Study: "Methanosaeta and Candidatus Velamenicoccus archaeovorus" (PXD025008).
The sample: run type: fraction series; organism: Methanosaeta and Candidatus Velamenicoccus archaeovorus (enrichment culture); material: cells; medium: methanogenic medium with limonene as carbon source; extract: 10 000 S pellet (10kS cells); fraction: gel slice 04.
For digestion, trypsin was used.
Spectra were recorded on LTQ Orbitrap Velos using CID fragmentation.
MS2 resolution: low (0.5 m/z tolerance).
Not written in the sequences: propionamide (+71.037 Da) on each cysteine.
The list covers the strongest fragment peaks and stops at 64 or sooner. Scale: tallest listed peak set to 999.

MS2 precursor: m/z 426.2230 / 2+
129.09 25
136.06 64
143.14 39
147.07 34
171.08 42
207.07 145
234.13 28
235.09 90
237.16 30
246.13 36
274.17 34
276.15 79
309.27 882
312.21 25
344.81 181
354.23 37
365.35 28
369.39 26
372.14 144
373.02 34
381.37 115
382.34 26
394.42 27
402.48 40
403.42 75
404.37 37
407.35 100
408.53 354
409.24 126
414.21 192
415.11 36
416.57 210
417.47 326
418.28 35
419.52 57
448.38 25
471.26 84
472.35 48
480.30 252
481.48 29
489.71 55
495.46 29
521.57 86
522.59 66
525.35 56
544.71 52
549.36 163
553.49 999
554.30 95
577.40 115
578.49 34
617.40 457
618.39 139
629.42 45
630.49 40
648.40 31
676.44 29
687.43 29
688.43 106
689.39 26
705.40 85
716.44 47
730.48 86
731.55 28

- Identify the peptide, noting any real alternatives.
  YAHVFSK, probability 99%

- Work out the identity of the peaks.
  147.07 (y1), 207.07 (a2), 234.13 (y2), 235.09 (b2), 309.27 (y5²⁺), 344.81 (y6²⁺), 354.23 (b3-H2O), 372.14 (b3), 373.02 (b3+i), 381.37 (y3), 382.34 (y3+i), 417.47 (p-H2O²⁺), 471.26 (b4), 480.30 (y4), 481.48 (y4+i), 617.40 (y5), 618.39 (b5), 687.43 (b6-H2O), 688.43 (y6), 689.39 (y6+i), 705.40 (b6)

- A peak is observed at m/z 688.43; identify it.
  At m/z 688.43 the ion is y6, which denotes the last 6 residues (AHVFSK), charge 1+.

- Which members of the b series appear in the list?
  b2, b3, b4, b5 and b6.

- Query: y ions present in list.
  y1, y2, y3, y4, y5 and y6.